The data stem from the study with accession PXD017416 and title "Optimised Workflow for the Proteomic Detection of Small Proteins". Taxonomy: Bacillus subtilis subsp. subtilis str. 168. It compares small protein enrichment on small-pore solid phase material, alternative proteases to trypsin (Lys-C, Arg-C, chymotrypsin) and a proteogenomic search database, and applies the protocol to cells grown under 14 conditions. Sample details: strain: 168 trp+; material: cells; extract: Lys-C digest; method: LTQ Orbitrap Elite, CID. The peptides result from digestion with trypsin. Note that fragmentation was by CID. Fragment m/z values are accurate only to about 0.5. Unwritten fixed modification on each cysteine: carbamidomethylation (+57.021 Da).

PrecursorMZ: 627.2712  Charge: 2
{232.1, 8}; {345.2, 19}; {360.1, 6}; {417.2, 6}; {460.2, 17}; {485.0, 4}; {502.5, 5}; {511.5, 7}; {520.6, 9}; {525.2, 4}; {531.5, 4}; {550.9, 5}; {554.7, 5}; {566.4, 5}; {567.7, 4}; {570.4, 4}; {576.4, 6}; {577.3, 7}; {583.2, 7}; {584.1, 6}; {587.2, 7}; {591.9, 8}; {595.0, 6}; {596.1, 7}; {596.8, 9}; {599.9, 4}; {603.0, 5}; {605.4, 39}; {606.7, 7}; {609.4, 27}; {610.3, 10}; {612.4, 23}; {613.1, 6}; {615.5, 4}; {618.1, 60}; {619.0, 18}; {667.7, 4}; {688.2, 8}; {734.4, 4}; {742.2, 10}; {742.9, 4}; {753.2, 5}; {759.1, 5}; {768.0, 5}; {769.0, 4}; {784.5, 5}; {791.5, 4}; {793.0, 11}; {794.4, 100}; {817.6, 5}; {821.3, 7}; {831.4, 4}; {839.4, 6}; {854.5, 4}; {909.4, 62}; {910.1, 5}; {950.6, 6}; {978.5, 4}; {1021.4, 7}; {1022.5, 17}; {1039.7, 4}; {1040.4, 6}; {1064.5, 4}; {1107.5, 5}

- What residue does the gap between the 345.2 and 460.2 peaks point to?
  Here the gap is 115.0, a match for aspartate (D) with its residue mass of 115.0.

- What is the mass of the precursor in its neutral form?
  Neutral mass = 2 × (m/z − 1.00728) = 1252.528 Da.

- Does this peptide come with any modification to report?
  Yes. What should be reported: carbamylation on the N-terminus.

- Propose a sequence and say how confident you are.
  (carb)-GMLDPEYEEK
Confidence: 85%
Other possibilities: something else (15%)

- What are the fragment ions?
  232.1 -> b2 | 345.2 -> b3 | 460.2 -> b4 | 577.3 -> y9++ | 618.1 -> precursor-H2O++ | 794.4 -> y6 | 831.4 -> b7-H2O | 909.4 -> y7 | 978.5 -> b8 | 1022.5 -> y8 | 1107.5 -> b9

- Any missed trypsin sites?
  No, none.

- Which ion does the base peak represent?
  The ion y6 gives the peak at m/z 794.4; it corresponds to the last 6 residues (PEYEEK), charge 1+.